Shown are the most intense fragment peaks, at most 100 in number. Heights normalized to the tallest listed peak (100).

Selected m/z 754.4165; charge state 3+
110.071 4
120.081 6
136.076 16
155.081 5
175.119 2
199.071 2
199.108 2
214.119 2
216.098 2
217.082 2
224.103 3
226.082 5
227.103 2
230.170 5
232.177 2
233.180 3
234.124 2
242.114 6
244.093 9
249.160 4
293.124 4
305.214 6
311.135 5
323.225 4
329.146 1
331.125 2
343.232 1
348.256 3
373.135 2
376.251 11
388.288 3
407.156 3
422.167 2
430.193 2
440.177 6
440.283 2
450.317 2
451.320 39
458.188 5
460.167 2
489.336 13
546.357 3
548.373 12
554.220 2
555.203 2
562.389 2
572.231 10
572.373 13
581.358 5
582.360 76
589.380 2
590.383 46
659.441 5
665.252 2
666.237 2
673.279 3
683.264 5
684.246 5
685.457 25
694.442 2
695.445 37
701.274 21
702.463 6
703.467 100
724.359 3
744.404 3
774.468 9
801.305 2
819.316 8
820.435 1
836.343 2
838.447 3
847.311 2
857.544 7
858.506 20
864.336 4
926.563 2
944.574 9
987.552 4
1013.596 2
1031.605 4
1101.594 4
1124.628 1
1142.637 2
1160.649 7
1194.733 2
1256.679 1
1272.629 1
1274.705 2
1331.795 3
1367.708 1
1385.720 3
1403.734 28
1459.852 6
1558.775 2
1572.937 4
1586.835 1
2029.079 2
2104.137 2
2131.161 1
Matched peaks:
451.320 y_1 +K[TMTpro]
582.360 y_2 +M
695.445 y_3 +I
858.506 y_4 +Y
987.552 y_5 +E
1101.594 y_6 +N
1558.775 y_11
376.251 b_1 +[TMTpro]-A
489.336 b_2 +L
590.383 b_3 +T
703.467 b_4 +L
857.544 b_6 +PG
944.574 b_7 +S
1031.605 b_8 +S
1160.649 b_9 +E
1403.734 b_11 +NE
572.373 b_3-H2O
685.457 b_4-H2O
926.563 b_7-H2O
1013.596 b_8-H2O
1142.637 b_9-H2O
1256.679 b_10-H2O
1385.720 b_11-H2O
348.256 a_1
562.389 a_3
155.081 int(PG)
199.071 int(SE-H2O)
216.098 int(EN-CO)
217.082 int(SE)
224.103 int(PGS-H2O)
226.082 int(EN-H2O)
242.114 int(PGS)
244.093 int(EN)
329.146 int(PGSS)
331.125 int(SEN)
373.135 int(ENE)
407.156 int(NEY)
458.188 int(PGSSE)
460.167 int(SENE)
572.231 int(PGSSEN)
136.076 imm. Y
305.214 tag ion
Candidate: [TMTpro]-ALTLPGSSENEYIMK[TMTpro] [0.99]
Modifications: a TMTpro tag on the N-terminus and a TMTpro tag on K15; Calculated mass: 2260.2270 Da; Matched intensity: 72%; Cleavages seen: 13 of 14; Protein match: Exportin-2 (Cse1l, A0ABK0L107); Taxon: Rattus norvegicus; Residues the ladder does not order: P5-G6

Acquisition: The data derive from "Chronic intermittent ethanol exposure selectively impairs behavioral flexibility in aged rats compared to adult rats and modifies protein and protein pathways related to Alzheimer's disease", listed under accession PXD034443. Taxonomy: Rattus norvegicus. Experimental condition: material: hippocampus; time: aged (70 weeks old at start); tmt mix: ethanol gavage and water gavage rats; fraction: 6. The proteins had been digested by trypsin. Instrument used: Q Exactive HF.